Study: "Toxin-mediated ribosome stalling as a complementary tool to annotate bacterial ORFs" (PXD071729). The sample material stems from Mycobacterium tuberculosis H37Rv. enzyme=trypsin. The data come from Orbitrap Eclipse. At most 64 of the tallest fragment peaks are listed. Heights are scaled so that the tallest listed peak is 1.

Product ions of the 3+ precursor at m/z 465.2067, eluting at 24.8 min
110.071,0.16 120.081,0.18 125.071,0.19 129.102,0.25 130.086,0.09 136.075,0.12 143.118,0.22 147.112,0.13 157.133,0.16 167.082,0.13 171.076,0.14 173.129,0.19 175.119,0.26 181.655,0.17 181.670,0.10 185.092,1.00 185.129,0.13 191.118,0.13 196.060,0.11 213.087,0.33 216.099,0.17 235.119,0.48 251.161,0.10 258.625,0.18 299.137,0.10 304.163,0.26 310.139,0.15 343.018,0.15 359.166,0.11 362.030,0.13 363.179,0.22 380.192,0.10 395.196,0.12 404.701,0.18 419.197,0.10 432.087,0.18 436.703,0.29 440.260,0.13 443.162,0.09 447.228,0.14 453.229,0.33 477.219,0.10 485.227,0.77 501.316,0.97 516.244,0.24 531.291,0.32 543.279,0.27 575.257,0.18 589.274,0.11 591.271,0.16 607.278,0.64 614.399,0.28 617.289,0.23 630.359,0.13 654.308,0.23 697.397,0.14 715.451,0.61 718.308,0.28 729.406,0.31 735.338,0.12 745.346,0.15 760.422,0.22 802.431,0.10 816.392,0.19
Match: DPPDPHQPDM[Oxidation]TK, high, 99%
Mods: oxidation on M10
Formula: C58H88N16O22S
Calculated mass: 1392.5980 Da
Precursor error: +0.2 ppm
Explained intensity: 40%
Backbone bonds with an ion: 8 of 11
Taxon: Mycobacterium tuberculosis
Termini: one end was not made by the enzyme
Stretches of unproven order: D1-P2, P8-D9, M10-T11
Assignments: Imm-H 110.071, y_1-H2O 129.102, y_1-NH3 130.086, y_1 147.112, a_2 185.092, b_2 213.087, b_3 310.139, y_6-H2O 2+ 359.166, int PHQ 363.179, y_3 395.196, y_7-CH4SO 2+ 404.701, y_7 2+ 436.703, y_8-CH4SO 2+ 453.229, y_8 2+ 485.227, y_5-CH4SO 543.279, int PDPHQ 575.257, y_5-H2O 589.274, y_10 2+ 591.271, y_5 607.278, y_6-NH3 718.308, y_6 735.338